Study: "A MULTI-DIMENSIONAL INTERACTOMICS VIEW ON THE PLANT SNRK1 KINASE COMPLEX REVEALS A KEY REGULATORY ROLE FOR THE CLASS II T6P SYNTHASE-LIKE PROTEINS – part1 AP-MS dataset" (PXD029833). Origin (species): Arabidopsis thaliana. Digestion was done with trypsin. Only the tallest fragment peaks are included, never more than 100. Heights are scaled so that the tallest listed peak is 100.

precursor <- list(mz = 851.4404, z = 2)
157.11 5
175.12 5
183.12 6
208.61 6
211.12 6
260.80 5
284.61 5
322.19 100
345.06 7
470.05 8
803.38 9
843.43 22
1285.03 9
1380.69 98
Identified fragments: y1 = 175.12 | y2 = 322.19 | b12 = 1380.69 | y1-H2O = 157.11 | b2-NH3 = 211.12
Rank 1: RAPSAFFVFLEDFR
Probability: 60%
Precursor neutral mass: 1700.866 Da